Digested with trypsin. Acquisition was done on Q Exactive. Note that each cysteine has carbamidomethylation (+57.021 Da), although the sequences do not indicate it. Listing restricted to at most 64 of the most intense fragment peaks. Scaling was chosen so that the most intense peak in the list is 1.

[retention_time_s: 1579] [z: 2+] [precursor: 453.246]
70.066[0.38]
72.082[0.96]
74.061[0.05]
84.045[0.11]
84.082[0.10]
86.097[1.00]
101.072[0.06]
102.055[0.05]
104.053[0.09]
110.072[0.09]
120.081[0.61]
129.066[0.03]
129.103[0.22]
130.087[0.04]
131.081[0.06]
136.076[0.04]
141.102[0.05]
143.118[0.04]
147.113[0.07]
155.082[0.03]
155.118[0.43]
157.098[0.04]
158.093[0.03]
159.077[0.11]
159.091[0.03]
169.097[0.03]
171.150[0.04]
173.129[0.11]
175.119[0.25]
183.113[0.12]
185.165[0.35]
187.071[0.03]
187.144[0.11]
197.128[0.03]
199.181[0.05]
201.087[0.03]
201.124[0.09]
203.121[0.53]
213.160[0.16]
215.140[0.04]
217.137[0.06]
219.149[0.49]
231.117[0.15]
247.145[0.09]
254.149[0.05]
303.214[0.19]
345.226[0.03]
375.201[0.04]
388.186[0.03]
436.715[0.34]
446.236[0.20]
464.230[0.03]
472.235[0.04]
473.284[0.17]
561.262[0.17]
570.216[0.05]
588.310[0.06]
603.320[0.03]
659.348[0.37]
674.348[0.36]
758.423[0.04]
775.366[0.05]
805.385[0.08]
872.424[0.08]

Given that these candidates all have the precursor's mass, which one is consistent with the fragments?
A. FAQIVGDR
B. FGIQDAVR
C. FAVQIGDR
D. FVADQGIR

Select D (FVADQGIR).

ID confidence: very strong
Interpreted peaks: 72.082 (imm(V)), 84.045 (imm(Q-NH3)), 86.097 (imm(L/I)), 101.072 (imm(Q)), 120.081 (imm(F)), 158.093 (y1-NH3), 159.077 (internal-AD-CO), 175.119 (y1), 187.071 (internal-AD), 219.149 (a2), 247.145 (b2), 345.226 (y3), 473.284 (y4), 561.262 (b5), 588.310 (y5), 659.348 (y6), 758.423 (y7)